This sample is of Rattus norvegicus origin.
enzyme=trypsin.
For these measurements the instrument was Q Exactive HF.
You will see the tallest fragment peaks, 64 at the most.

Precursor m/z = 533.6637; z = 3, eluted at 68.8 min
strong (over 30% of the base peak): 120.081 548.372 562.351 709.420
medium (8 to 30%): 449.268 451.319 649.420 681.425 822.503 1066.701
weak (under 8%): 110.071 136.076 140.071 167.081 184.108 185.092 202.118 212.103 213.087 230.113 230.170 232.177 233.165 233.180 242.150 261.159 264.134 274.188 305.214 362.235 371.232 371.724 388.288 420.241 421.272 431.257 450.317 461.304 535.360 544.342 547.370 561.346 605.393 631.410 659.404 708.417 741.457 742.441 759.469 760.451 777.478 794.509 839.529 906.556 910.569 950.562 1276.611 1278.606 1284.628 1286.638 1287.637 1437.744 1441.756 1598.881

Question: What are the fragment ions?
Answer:
451.319 y1
548.372 y2
649.420 y3
777.478 y4
362.235 b1
449.268 b2
562.351 b3
709.420 b4
822.503 b5
950.562 b6
631.410 y3-H2O
759.469 y4-H2O
760.451 y4-NH3
431.257 b2-H2O
544.342 b3-H2O
421.272 a2
681.425 a4
794.509 a5
202.118 int(QT-CO)
212.103 int(QT-H2O)
230.113 int(QT)
233.165 int(LF-CO)
242.150 int(LQ)
261.159 int(LF)
120.081 F immonium
305.214 intact tag

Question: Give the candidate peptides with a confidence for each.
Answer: [TMTpro]-GSLFLQTPK[TMTpro], secure, 99%

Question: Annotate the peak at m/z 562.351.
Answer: m/z 562.351 corresponds to b3, i.e. the first 3 residues (GSL), charge 1+.

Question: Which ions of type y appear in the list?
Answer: y1, y2, y3 and y4.

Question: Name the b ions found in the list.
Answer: b1, b2, b3, b4, b5 and b6.

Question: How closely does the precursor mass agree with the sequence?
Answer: Theory gives m/z 533.6636; the error is then +0.2 ppm.